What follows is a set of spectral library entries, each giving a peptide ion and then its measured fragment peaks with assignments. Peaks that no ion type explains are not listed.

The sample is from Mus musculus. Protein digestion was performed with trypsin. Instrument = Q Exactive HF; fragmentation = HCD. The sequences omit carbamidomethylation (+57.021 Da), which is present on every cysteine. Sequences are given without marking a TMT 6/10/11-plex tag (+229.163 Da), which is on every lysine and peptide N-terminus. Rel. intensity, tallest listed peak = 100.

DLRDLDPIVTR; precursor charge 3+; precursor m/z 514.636
158.092 17 y1-NH3+
175.119 43 y1+
230.170 53 tag ion
259.140 7 y2-NH3+
276.167 11 y2+
307.695 6 b3++
310.212 5 PIV internal
326.171 4 LDP internal
345.196 49 b1+
358.208 6 y3-NH3+
365.208 33 b4++
375.235 11 y3+
385.219 11 LRD internal
430.286 5 a2+
458.281 17 b2+
479.264 17 b6++
585.372 100 y5+
597.355 3 b3-NH3+
712.383 18 b4-NH3+
Match probability: 99%

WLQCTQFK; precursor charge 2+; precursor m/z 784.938
120.081 6 imm(F)
159.092 2 imm(W)
230.171 100 tag ion
372.134 2 QCT-H2O internal
376.276 20 y1+
388.255 14 a1+
390.145 2 QCT internal
416.249 29 b1+
501.339 2 a2+
523.345 11 y2+
529.334 12 b2+
651.403 5 y3+
657.391 10 b3+
752.454 2 y4+
789.427 2 a4+
817.424 2 b4+
890.475 2 a5+
918.471 5 b5+
1023.512 2 y6-NH3+
1046.531 2 b6+
1153.626 2 y7+
Match probability: 99%

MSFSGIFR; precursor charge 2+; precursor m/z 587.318
120.081 100 imm(F)
157.108 3 y1-H2O+
158.092 30 y1-NH3+
175.119 80 y1+
207.113 8 SF-CO internal
230.170 100 tag ion
235.108 12 SF internal
258.145 8 SGI internal
305.161 42 y2-NH3+
322.140 3 SFS internal
322.187 10 y2+
333.216 16 a1+
361.210 20 b1+
379.161 4 SFSG internal
448.242 26 b2+
492.294 3 y4+
567.317 9 a3+
579.325 7 y5+
595.312 15 b3+
654.347 6 a4+
664.332 3 b4-H2O+
682.343 25 b4+
711.370 10 a5+
721.353 13 b5-H2O+
726.390 3 y6+
739.365 80 b5+
796.398 3 y7-NH3+
813.425 18 y7+
824.454 21 a6+
852.448 10 b6+
Match probability: 99%

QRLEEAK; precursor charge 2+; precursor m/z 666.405
230.170 100 tag ion
330.234 4 a1+
358.229 25 b1+
376.276 25 y1+
447.313 23 y2+
497.303 17 b2-NH3+
514.330 16 b2+
576.356 11 y3+
610.388 15 b3-NH3+
627.412 3 b3+
657.894 37 prec-NH3++
687.387 3 y4-H2O+
705.396 5 y4+
739.430 18 b4-NH3+
756.457 18 b4+
818.482 14 y5+
857.505 4 a5+
868.473 15 b5-NH3+
885.500 21 b5+
939.508 3 b6-NH3+
956.536 4 b6+
Match probability: 99%